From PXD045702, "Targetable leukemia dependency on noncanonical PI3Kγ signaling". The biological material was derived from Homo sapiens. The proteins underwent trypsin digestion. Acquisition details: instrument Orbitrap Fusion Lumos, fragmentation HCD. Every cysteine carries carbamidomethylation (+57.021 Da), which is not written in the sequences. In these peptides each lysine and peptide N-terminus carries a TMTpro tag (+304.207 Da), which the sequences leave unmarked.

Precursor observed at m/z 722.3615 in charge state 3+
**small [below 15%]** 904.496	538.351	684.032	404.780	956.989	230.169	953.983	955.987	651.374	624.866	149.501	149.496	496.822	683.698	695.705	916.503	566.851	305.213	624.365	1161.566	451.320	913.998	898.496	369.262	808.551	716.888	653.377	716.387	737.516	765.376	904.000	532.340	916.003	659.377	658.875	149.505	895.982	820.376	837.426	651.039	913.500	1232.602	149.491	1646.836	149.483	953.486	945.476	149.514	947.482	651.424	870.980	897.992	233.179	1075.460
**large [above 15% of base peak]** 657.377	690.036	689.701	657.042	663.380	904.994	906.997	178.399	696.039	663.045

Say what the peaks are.
y1 451.32
y2 538.35
y3 653.38
y4 820.38
b1 737.52
b1++ 369.26
b2 808.55
b2++ 404.78
b4++ 496.82
b5++ 532.34
y5-H3PO4 837.43
y7-H3PO4 1075.46
b6-H3PO4++ 566.85
b7-H3PO4++ 624.37
b9-H3PO4++ 765.38
precursor-H3PO4+++ 689.70
whole tag 305.21
b7-H3PO4++ iso1 624.87
precursor-H3PO4+++ iso1 690.04

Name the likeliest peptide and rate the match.
KAPSAS[Phospho]DS[Phospho]DSK
Reliability: near certain

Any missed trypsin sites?
Yes: after K1 (1 in all).

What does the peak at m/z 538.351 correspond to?
m/z 538.351 = y2; the last 2 residues (SK), charge 1+.

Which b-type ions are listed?
b1, b2, b4 and b5.

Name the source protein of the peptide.
Hepatoma-derived growth factor-related protein 2 (HDGFL2, Q7Z4V5), residues 227 to 237.